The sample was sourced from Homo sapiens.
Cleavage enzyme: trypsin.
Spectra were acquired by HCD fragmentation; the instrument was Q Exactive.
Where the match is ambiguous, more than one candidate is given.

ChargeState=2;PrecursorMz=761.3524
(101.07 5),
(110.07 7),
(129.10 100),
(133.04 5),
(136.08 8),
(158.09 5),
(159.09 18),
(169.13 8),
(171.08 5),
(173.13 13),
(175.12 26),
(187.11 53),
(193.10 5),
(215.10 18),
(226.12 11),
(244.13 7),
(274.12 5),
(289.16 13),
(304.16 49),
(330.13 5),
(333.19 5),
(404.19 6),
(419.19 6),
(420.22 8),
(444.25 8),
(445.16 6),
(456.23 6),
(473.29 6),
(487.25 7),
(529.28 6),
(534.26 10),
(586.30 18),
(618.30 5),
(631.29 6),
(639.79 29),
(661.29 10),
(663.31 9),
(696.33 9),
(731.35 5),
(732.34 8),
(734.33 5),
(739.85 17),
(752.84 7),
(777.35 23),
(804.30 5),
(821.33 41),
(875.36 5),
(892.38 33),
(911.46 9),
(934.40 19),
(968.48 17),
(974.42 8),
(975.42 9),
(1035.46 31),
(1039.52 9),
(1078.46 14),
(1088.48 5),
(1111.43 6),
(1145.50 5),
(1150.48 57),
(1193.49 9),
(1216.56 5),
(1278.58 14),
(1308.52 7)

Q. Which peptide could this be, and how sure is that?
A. [Carbamyl]-SIKDTIC[Carbamidomethyl]NQDER (confidence 85%)

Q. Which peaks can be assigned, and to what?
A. 101.07 -> immonium Q, 133.04 -> immonium C(cam), 158.09 -> y1-NH3, 175.12 -> y1, 226.12 -> b2-H2O, 244.13 -> b2, 304.16 -> y2, 419.19 -> y3, 487.25 -> b4, 639.79 -> y10(2+), 661.29 -> y5, 696.33 -> y11(2+), 752.84 -> prec-NH3(2+), 804.30 -> y6-NH3, 821.33 -> y6, 934.40 -> y7, 1035.46 -> y8, 1150.48 -> y9, 1278.58 -> y10

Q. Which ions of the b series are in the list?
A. b2 and b4.

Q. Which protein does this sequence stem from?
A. Coronin-1C (CORO1C, Q9ULV4), residues 450 to 461.

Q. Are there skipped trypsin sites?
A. Yes, 1; the enzyme did not cut after K3.

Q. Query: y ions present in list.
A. y1, y2, y3, y5, y6, y7, y8, y9, y10 and y11.